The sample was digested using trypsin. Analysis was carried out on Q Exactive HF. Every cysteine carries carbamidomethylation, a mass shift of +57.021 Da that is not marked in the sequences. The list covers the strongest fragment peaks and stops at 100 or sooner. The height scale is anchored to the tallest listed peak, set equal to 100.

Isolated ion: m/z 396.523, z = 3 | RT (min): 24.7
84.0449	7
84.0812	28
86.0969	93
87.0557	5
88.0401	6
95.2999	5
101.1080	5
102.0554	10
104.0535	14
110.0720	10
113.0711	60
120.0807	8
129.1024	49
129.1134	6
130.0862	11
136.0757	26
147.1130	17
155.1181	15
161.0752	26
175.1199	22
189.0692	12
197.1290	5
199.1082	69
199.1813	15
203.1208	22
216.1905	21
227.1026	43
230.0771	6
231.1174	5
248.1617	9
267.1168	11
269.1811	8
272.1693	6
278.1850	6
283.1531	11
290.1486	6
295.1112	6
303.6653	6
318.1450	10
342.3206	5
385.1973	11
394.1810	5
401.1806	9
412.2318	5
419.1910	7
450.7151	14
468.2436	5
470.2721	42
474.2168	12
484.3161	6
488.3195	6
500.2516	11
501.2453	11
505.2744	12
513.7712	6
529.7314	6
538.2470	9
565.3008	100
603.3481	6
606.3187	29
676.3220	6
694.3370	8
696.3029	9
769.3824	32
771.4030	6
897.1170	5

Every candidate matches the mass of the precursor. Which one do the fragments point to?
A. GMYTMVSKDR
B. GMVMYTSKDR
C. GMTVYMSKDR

B, i.e. GMVMYTSKDR. Matching the b and y ions to the spectrum gives 5 for A, 10 for B and 5 for C.

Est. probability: 0.99
Peak labels:
| m/z | ion |
|---|---|
| 84.08 | imm K-17 |
| 88.04 | imm D |
| 101.11 | imm K |
| 104.05 | imm M |
| 129.11 | imm R |
| 136.08 | imm Y |
| 161.08 | a2 |
| 175.12 | y1 |
| 189.07 | b2 |
| 290.15 | y2 |
| 303.67 | y5^2 |
| 385.20 | y6^2 |
| 394.18 | VMY internal |
| 450.72 | y7^2 |
| 500.25 | y8^2 |
| 505.27 | y4 |
| 606.32 | y5 |
| 769.38 | y6 |